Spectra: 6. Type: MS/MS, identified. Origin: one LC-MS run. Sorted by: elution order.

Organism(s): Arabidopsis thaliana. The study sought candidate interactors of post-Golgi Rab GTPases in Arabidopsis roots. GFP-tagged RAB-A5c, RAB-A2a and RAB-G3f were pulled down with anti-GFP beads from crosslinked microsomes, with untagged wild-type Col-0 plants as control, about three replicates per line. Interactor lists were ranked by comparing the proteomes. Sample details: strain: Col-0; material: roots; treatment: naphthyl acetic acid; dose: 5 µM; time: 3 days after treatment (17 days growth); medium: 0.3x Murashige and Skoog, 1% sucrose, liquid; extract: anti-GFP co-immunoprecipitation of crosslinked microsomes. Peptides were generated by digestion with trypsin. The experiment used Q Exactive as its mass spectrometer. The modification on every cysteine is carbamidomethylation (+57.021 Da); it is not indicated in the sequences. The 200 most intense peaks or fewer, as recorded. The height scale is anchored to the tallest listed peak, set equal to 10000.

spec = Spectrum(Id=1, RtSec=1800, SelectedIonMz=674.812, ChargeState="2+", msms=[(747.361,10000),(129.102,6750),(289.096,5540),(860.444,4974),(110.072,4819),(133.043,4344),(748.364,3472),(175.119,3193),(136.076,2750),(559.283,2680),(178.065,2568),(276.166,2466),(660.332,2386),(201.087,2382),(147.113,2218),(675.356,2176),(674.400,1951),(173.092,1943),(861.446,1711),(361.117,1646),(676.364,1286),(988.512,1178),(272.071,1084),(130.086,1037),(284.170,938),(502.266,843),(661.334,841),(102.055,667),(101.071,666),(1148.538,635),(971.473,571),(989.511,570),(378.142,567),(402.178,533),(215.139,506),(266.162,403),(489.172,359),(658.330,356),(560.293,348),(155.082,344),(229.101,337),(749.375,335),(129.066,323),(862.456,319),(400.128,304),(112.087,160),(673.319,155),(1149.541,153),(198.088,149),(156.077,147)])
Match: AECQISTGPETR - 0.99
Fragment annotation:
175.119  y(1)
276.166  y(2)
502.266  y(4)
559.283  y(5)
660.332  y(6)
747.361  y(7)
860.444  y(8)
988.512  y(9)
1148.538  y(10)
201.087  b(2)
361.117  b(3)
489.172  b(4)
971.473  y(9)-NH3
173.092  a(2)
155.082  int(GP)
289.096  int(CQ)
402.178  int(CQI)
101.071  imm(Q)
102.055  imm(E)
112.087  imm(R-NH3)
133.043  imm(C(cam))
661.334  y(6) isotope
748.364  y(7) isotope
861.446  y(8) isotope
862.456  y(8) 2nd isotope
989.511  y(9) isotope
1149.541  y(10) isotope

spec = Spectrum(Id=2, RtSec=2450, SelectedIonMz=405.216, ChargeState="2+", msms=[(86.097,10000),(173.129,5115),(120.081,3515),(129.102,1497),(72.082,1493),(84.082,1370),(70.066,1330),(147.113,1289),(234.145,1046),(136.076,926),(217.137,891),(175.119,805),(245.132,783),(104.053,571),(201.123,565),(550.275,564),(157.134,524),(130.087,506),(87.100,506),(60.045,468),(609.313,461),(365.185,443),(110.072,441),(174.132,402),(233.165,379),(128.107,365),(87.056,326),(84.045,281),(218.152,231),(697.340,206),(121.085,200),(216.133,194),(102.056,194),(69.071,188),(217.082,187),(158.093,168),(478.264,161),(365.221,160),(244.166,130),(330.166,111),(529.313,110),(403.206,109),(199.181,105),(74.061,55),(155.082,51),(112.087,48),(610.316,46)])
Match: SIMLMSK - 0.99
Fragment annotation:
147.113  y(1)
234.145  y(2)
365.185  y(3)
609.313  y(5)
201.123  b(2)
129.102  y(1)-H2O
130.087  y(1)-NH3
216.133  y(2)-H2O
60.045  a(1)
173.129  a(2)
217.137  int(IM-CO)
245.132  int(IM)
84.082  imm(K-NH3)
86.097  imm(L/I)
104.053  imm(M)
87.100  imm(L/I) isotope
174.132  a(2) isotope
610.316  y(5) isotope

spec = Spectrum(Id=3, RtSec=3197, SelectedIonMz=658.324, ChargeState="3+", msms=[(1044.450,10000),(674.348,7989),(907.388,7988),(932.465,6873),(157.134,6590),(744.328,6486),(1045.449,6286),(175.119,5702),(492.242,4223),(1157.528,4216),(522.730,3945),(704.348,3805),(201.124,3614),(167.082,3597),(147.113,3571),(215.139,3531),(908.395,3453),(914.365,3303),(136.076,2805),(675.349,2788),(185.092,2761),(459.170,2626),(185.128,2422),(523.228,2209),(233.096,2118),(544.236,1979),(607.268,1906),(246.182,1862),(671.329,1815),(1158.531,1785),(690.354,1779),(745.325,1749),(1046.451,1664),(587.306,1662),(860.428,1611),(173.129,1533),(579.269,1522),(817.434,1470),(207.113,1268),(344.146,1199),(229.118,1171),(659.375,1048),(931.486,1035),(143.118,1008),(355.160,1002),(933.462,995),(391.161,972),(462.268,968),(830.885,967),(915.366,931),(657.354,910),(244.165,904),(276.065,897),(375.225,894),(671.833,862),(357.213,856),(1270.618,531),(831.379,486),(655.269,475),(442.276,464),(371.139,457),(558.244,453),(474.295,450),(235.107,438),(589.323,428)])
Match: ALQSTMALIHYHDESTR - 0.99
Fragment annotation:
175.119  y(1)
492.242  y(4)
607.268  y(5)
744.328  y(6)
907.388  y(7)
1044.450  y(8)
522.730  y(8) 2+
1157.528  y(9)
579.269  y(9) 2+
1270.618  y(10)
671.329  y(11) 2+
830.885  y(14) 2+
185.128  b(2)
157.134  a(2)
233.096  int(TM)
391.161  int(STMA)
136.076  imm(Y)
523.228  y(8) 2+ isotope
671.833  y(11) 2+ isotope
745.325  y(6) isotope
908.395  y(7) isotope
1045.449  y(8) isotope
1046.451  y(8) 2nd isotope
1158.531  y(9) isotope

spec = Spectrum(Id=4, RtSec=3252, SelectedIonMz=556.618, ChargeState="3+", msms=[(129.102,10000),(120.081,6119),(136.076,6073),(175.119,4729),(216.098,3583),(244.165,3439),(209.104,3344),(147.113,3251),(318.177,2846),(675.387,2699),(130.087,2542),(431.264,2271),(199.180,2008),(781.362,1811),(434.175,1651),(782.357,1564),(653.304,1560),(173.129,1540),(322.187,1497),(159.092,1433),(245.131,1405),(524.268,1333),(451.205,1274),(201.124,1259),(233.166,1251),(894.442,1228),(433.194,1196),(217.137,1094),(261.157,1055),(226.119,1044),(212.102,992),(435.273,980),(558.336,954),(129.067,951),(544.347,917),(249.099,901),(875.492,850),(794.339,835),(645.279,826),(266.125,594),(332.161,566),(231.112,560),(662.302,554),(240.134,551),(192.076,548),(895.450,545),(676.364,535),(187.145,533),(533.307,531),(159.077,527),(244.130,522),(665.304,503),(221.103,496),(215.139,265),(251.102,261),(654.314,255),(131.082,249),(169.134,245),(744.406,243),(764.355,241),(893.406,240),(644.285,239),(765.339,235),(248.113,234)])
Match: QHANPNMSIMLIGNK - 0.99
Fragment annotation:
147.113  y(1)
261.157  y(2)
131.082  y(2) 2+
318.177  y(3)
431.264  y(4)
544.347  y(5)
675.387  y(6)
875.492  y(8)
266.125  b(2)
451.205  b(4)
662.302  b(6)
129.102  y(1)-H2O
130.087  y(1)-NH3
244.130  y(2)-NH3
248.113  b(2)-H2O
249.099  b(2)-NH3
433.194  b(4)-H2O
434.175  b(4)-NH3
644.285  b(6)-H2O
645.279  b(6)-NH3

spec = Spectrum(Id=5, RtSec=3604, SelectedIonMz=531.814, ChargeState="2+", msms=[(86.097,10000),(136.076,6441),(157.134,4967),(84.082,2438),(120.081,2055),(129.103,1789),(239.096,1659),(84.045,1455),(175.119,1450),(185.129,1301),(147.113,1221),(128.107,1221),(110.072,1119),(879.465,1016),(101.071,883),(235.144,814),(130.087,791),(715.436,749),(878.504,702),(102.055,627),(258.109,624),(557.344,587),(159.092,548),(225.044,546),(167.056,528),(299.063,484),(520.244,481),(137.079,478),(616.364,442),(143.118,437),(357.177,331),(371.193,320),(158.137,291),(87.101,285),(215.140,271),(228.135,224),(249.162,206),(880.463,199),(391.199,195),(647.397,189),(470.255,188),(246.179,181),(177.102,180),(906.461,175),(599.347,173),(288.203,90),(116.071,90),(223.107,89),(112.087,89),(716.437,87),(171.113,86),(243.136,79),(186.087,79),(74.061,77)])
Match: ALYVQELVK - 0.99
Fragment annotation:
147.113  y(1)
246.179  y(2)
616.364  y(5)
715.436  y(6)
878.504  y(7)
185.129  b(2)
129.103  y(1)-H2O
130.087  y(1)-NH3
599.347  y(5)-NH3
157.134  a(2)
215.140  int(EL-CO)
228.135  int(VQ)
243.136  int(EL)
258.109  int(QE)
357.177  int(VQE)
371.193  int(QEL)
391.199  int(YVQ)
520.244  int(YVQE)
84.045  imm(E-H2O)
84.082  imm(K-NH3)
86.097  imm(L/I)
101.071  imm(Q)
102.055  imm(E)
136.076  imm(Y)
87.101  imm(L/I) isotope
137.079  imm(Y) isotope
158.137  a(2) isotope
716.437  y(6) isotope

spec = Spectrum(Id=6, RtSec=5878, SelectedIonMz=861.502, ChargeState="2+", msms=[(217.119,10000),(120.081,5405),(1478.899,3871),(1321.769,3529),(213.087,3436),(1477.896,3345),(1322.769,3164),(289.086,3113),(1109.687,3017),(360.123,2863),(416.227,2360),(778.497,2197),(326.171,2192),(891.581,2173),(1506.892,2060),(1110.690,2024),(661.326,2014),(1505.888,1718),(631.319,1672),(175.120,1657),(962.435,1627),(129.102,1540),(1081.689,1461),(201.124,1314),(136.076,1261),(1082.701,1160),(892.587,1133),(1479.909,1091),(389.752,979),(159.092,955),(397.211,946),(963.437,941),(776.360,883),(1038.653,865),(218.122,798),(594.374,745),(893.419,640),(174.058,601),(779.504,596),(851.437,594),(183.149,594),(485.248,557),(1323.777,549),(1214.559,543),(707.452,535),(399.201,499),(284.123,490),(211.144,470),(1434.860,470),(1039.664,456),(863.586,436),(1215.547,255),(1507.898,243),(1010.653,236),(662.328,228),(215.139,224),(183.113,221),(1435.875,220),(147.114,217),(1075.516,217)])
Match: RNPLLIAIFAPDLAPT - 0.99
Fragment annotation:
217.119  y(2)
594.374  b(5)
778.497  b(7)
891.581  b(8)
1038.653  b(9)
1109.687  b(10)
1321.769  b(12)
1434.860  b(13)
1505.888  b(14)
863.586  a(8)
1010.653  a(9)
1081.689  a(10)
1477.896  a(14)
284.123  int(APD)
326.171  int(PDL)
397.211  int(APDL)
120.081  imm(F)
218.122  y(2) isotope
779.504  b(7) isotope
892.587  b(8) isotope
1039.664  b(9) isotope
1082.701  a(10) isotope
1110.690  b(10) isotope
1322.769  b(12) isotope
1323.777  b(12) 2nd isotope
1435.875  b(13) isotope
1478.899  a(14) isotope
1479.909  a(14) 2nd isotope
1506.892  b(14) isotope
1507.898  b(14) 2nd isotope